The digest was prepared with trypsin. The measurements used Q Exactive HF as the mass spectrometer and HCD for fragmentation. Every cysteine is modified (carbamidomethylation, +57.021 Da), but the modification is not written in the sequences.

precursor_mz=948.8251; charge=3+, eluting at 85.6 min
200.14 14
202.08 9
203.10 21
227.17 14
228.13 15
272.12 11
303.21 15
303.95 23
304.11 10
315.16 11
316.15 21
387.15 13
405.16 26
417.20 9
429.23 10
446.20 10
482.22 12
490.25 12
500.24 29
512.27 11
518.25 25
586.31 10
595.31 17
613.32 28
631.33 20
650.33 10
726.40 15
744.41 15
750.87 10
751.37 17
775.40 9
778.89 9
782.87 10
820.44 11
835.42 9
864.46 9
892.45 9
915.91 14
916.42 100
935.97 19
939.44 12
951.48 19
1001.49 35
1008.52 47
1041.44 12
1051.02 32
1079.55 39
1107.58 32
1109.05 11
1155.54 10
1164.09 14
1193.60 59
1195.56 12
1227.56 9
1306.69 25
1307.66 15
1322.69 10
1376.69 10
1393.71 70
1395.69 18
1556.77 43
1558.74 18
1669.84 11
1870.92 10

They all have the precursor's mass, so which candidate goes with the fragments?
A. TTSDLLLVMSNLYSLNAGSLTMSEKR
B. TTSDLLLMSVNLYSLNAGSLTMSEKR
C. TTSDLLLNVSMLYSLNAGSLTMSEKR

Answer: A

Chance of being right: 0.99
Fragment annotation:
200.14 → NL-CO internal
202.08 → SN internal
203.10 → b2
227.17 → LL internal
228.13 → NL internal
272.12 → b3-H2O
303.21 → y2
304.11 → TSD internal
315.16 → SNL internal
316.15 → SDL internal
387.15 → b4-H2O
405.16 → b4
417.20 → TSDL internal
429.23 → SDLL internal
446.20 → MSNL internal
490.25 → a5
500.24 → b5-H2O
518.25 → b5
613.32 → b6-H2O
631.33 → b6
650.33 → y5
726.40 → b7-H2O
744.41 → b7
751.37 → y6
778.89 → y14++
835.42 → y15++
864.46 → y7
892.45 → y16++
935.97 → y17++
951.48 → y8
1001.49 → y18++
1008.52 → y9
1051.02 → y19++
1079.55 → y10
1107.58 → y20++
1164.09 → y21++
1193.60 → y11
1306.69 → y12
1376.69 → y13-NH3
1393.71 → y13
1556.77 → y14
1669.84 → y15
1870.92 → y17